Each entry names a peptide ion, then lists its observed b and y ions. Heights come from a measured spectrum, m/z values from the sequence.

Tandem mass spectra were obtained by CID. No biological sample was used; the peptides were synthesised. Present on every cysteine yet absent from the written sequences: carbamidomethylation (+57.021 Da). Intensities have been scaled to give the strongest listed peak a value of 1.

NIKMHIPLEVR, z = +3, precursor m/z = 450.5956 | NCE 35
175.12 | 0.01 (y1)
244.14 | 0.01 (b4^2)
274.19 | 0.13 (y2)
307.19 | 0.98 (y5^2)
312.67 | 0.15 (b5^2)
356.23 | 0.07 (b3)
363.73 | 0.12 (y6^2)
369.21 | 0.68 (b6^2)
403.23 | 0.11 (y3)
417.74 | 0.04 (b7^2)
432.26 | 0.08 (y7^2)
474.28 | 0.02 (b8^2)
487.27 | 0.05 (b4)
497.78 | 0.08 (y8^2)
516.31 | 0.10 (y4)
538.80 | 0.13 (b9^2)
613.37 | 1.00 (y5)
618.37 | 0.14 (y10^2)
624.33 | 0.53 (b5)
726.45 | 0.01 (y6)
737.41 | 0.38 (b6)

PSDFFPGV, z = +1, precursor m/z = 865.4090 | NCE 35
272.16 | 0.03 (y3)
300.12 | 0.18 (b3)
419.23 | 0.10 (y4)
447.19 | 0.11 (b4)
566.30 | 0.28 (y5)
594.26 | 1.00 (b5)
691.31 | 0.06 (b6)
748.33 | 0.18 (b7)

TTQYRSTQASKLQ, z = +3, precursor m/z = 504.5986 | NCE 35
203.10 | 0.10 (b2)
337.70 | 0.03 (y6^2)
369.18 | 0.02 (b6^2)
388.26 | 0.02 (y3)
419.71 | 0.06 (b7^2)
431.74 | 0.03 (y8^2)
475.29 | 0.19 (y4)
483.74 | 0.52 (b8^2)
494.22 | 0.07 (b4)
519.25 | 0.04 (b9^2)
546.32 | 0.12 (y5)
591.32 | 0.26 (y10^2)
626.82 | 0.01 (b11^2)
655.35 | 1.00 (y11^2)
674.38 | 0.04 (y6)
683.36 | 0.05 (b12^2)
705.87 | 0.05 (y12^2)
737.36 | 0.01 (b6)
862.46 | 0.02 (y8)

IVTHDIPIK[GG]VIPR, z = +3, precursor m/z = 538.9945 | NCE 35
175.12 | 0.04 (y1)
213.16 | 0.06 (b2)
242.67 | 0.08 (y4^2)
272.17 | 0.36 (y2)
283.65 | 0.02 (b5^2)
314.21 | 0.03 (b3)
363.73 | 0.55 (y5^2)
385.26 | 0.34 (y3)
388.72 | 0.23 (b7^2)
420.28 | 0.07 (y6^2)
445.26 | 0.06 (b8^2)
451.27 | 0.03 (b4)
468.80 | 0.93 (y7^2)
484.32 | 1.00 (y4)
525.35 | 0.21 (y8^2)
566.29 | 0.39 (b5)
582.86 | 0.02 (y9^2)
615.86 | 0.13 (b10^2)
651.39 | 0.13 (y10^2)
672.41 | 0.17 (b11^2)
679.38 | 0.98 (b6)
701.91 | 0.67 (y11^2)
720.93 | 0.04 (b12^2)
726.46 | 0.23 (y5)
751.45 | 0.09 (y12^2)
776.43 | 0.04 (b7)
839.55 | 0.03 (y6)
889.51 | 0.39 (b8)
936.60 | 0.03 (y7)
1131.65 | 0.01 (b9)
1164.71 | 0.01 (y9)

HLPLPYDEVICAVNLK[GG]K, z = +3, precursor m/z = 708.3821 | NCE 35
251.15 | 0.23 (b2)
251.67 | 0.02 (y3^2)
358.23 | 0.02 (y5^2)
389.25 | 0.06 (y2)
461.29 | 0.08 (b4)
473.76 | 0.09 (y7^2)
483.24 | 0.05 (b8^2)
502.33 | 0.08 (y3)
530.30 | 0.11 (y8^2)
532.77 | 0.14 (b9^2)
558.34 | 0.02 (b5)
579.84 | 0.03 (y9^2)
589.32 | 0.07 (b10^2)
616.38 | 0.28 (y4)
644.36 | 0.06 (y10^2)
669.33 | 0.10 (b11^2)
701.87 | 0.01 (y11^2)
715.45 | 0.09 (y5)
721.40 | 0.02 (b6)
754.38 | 0.06 (b13^2)
783.40 | 0.04 (y12^2)
786.48 | 0.17 (y6)
811.41 | 0.03 (b14^2)
831.93 | 0.16 (y13^2)
836.43 | 0.04 (b7)
867.95 | 0.11 (b15^2)
888.47 | 0.02 (y14^2)
937.00 | 1.00 (y15^2)
946.51 | 0.30 (y7)
965.47 | 0.12 (b8)
989.02 | 0.43 (b16^2)
993.54 | 0.03 (y16^2)
1059.60 | 0.12 (y8)
1064.54 | 0.17 (b9)
1158.67 | 0.02 (y9)
1177.63 | 0.07 (b10)
1287.71 | 0.02 (y10)
1507.76 | 0.02 (b13)

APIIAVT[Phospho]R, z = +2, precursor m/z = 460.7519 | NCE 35
169.10 | 0.16 (b2)
175.12 | 0.08 (y1)
282.18 | 0.37 (b3)
320.16 | 0.11 (y5^2)
356.13 | 0.07 (y2)
376.71 | 0.69 (y6^2)
395.27 | 0.50 (b4)
425.23 | 0.49 (y7^2)
455.20 | 0.02 (y3)
466.30 | 0.10 (b5)
526.24 | 1.00 (y4)
565.37 | 0.11 (b6)
639.32 | 0.93 (y5)
746.38 | 0.02 (b7)
752.41 | 0.29 (y6)

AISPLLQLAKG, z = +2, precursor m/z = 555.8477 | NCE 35
185.13 | 0.14 (b2)
204.13 | 0.08 (y2)
272.16 | 0.19 (b3)
275.17 | 0.04 (y3)
371.74 | 0.01 (y7^2)
388.26 | 0.07 (y4)
420.27 | 0.33 (y8^2)
463.79 | 1.00 (y9^2)
482.30 | 0.06 (b5)
516.31 | 0.11 (y5)
518.33 | 0.17 (b10^2)
520.33 | 0.04 (y10^2)
595.38 | 0.12 (b6)
629.40 | 0.07 (y6)
723.44 | 0.11 (b7)
742.48 | 0.03 (y7)
836.52 | 0.06 (b8)
839.53 | 0.60 (y8)
907.56 | 0.31 (b9)
926.57 | 0.94 (y9)

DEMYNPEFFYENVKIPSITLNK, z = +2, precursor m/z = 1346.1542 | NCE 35
475.29 | 0.09 (y4)
539.18 | 0.02 (b4)
588.37 | 0.03 (y5)
653.22 | 0.03 (b5)
675.40 | 0.03 (y6)
750.28 | 0.01 (b6)
772.46 | 1.00 (y7)
879.32 | 0.03 (b7)
885.54 | 0.25 (y8)
907.00 | 0.04 (y15^2)
1008.96 | 0.02 (b16^2)
1013.64 | 0.26 (y9)
1020.05 | 0.49 (y17^2)
1026.39 | 0.13 (b8)
1077.07 | 0.18 (y18^2)
1112.70 | 0.09 (y10)
1158.60 | 0.11 (y19^2)
1159.54 | 0.04 (b19^2)
1173.46 | 0.07 (b9)
1216.08 | 0.02 (b20^2)
1224.12 | 0.15 (y20^2)
1226.75 | 0.18 (y11)
1288.64 | 0.27 (y21^2)
1355.79 | 0.06 (y12)
1465.56 | 0.04 (b11)
1518.85 | 0.25 (y13)
1579.60 | 0.02 (b12)
1665.92 | 0.23 (y14)
1678.67 | 0.13 (b13)
1806.77 | 0.04 (b14)
1812.99 | 0.10 (y15)
1919.85 | 0.39 (b15)
1942.03 | 0.02 (y16)

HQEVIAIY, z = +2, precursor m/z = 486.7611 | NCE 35
182.08 | 0.47 (y1)
295.17 | 0.13 (y2)
339.68 | 0.05 (b6^2)
366.20 | 0.05 (y3)
395.17 | 0.02 (b3)
396.22 | 0.53 (b7^2)
479.29 | 0.02 (y4)
494.24 | 0.01 (b4)
607.32 | 0.10 (b5)
678.36 | 0.38 (b6)
791.44 | 1.00 (b7)

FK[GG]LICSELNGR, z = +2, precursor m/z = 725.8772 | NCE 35
232.14 | 0.04 (y2)
294.66 | 0.02 (y5^2)
338.17 | 0.02 (y6^2)
346.18 | 0.11 (y3)
390.21 | 0.31 (b2)
418.19 | 0.03 (y7^2)
432.23 | 0.02 (b6^2)
459.27 | 0.17 (y4)
474.73 | 0.07 (y8^2)
503.30 | 0.33 (b3)
531.27 | 0.05 (y9^2)
553.29 | 0.06 (b8^2)
588.31 | 0.13 (y5)
610.31 | 0.07 (b9^2)
616.38 | 0.39 (b4)
638.82 | 0.13 (b10^2)
652.34 | 0.34 (y10^2)
675.34 | 0.48 (y6)
776.41 | 0.20 (b5)
835.37 | 0.81 (y7)
863.44 | 0.10 (b6)
948.46 | 0.68 (y8)
992.49 | 0.13 (b7)
1061.54 | 1.00 (y9)
1105.57 | 0.10 (b8)
1219.61 | 0.06 (b9)
1276.64 | 0.02 (b10)
1303.68 | 0.05 (y10)

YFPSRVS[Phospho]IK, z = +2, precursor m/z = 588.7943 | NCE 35
260.20 | 0.05 (y2)
263.64 | 0.01 (y4^2)
311.14 | 0.14 (b2)
326.17 | 0.01 (b5^2)
341.69 | 0.02 (y5^2)
375.70 | 0.04 (b6^2)
385.20 | 0.57 (y6^2)
408.19 | 0.01 (b3)
427.20 | 0.06 (y3)
433.73 | 1.00 (y7^2)
495.22 | 0.21 (b4)
507.26 | 0.08 (y8^2)
515.74 | 0.02 (b8^2)
526.26 | 0.06 (y4)
651.32 | 0.06 (b5)
682.36 | 0.02 (y5)
750.39 | 0.10 (b6)
769.40 | 0.08 (y6)
866.45 | 0.44 (y7)
917.39 | 0.01 (b7)
1030.48 | 0.02 (b8)

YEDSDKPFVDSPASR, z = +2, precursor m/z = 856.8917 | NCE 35
293.11 | 0.04 (b2)
408.14 | 0.05 (b3)
430.24 | 0.05 (y4)
488.25 | 0.01 (y9^2)
495.17 | 0.02 (b4)
517.27 | 0.50 (y5)
552.30 | 0.09 (y10^2)
610.20 | 0.16 (b5)
632.30 | 0.11 (y6)
653.33 | 0.11 (y12^2)
710.84 | 0.12 (y13^2)
731.37 | 0.06 (y7)
738.29 | 0.09 (b6)
775.36 | 0.02 (y14^2)
835.35 | 0.02 (b7)
878.44 | 0.05 (y8)
975.49 | 1.00 (y9)
982.42 | 0.03 (b8)
1081.48 | 0.06 (b9)
1103.58 | 0.14 (y10)
1196.51 | 0.34 (b10)
1218.61 | 0.03 (y11)
1283.54 | 0.03 (b11)
1305.64 | 0.01 (y12)
1420.67 | 0.02 (y13)